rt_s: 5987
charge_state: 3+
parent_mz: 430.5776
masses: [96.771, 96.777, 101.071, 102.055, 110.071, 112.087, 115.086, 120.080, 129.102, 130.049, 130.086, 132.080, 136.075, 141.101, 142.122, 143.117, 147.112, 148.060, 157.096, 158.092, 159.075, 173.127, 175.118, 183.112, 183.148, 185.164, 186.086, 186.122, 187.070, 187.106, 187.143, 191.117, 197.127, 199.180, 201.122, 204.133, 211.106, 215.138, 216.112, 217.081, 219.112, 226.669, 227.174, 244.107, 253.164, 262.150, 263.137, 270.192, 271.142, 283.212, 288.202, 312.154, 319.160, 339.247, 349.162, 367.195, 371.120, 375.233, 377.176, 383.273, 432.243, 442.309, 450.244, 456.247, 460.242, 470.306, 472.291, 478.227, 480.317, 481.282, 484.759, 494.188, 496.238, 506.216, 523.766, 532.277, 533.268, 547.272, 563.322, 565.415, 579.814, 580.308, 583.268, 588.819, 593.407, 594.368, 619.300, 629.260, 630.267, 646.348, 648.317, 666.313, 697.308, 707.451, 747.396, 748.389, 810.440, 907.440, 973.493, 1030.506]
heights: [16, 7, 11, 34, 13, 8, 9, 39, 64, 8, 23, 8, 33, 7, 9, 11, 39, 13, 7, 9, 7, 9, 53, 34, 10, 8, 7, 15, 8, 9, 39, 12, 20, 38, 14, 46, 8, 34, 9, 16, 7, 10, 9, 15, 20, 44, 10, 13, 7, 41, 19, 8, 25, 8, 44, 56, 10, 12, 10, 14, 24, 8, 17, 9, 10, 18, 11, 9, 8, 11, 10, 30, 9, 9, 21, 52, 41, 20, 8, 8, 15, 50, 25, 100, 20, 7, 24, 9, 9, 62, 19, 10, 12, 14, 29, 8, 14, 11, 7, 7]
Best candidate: LLRPLNSEYGK
Posterior probability: 65%
Not ruled out: ILRPLNSEYGK, 35%
These differ only by I and L, which have the same mass.
Neutral mass: 1288.711 Da
Matched peaks, assuming the first:
mz,ion
102.055,imm E
112.087,imm R-NH3
129.102,y1-H2O
130.086,y1-NH3
136.075,imm Y
147.112,y1
186.122,y2-H2O
187.106,y2-NH3
199.180,a2
204.133,y2
227.174,b2
288.202,b5-H2O²⁺
349.162,y6²⁺
367.195,y3
383.273,b3
478.227,y4-H2O
481.282,int(RPLN)
494.188,int(NSEY)
496.238,y4
523.766,y9-NH3²⁺
532.277,y9²⁺
565.415,a5
579.814,y10-H2O²⁺
580.308,y10-NH3²⁺
583.268,y5
588.819,y10²⁺
593.407,b5
697.308,y6
707.451,b6
907.440,y8

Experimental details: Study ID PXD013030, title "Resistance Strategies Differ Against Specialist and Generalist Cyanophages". Conditions of this sample: organism: Synechococcus; treatment: cyanophage infection. Proteins were subjected to digestion with trypsin. The fragmentation method was HCD, and the measurements were made on Q Exactive.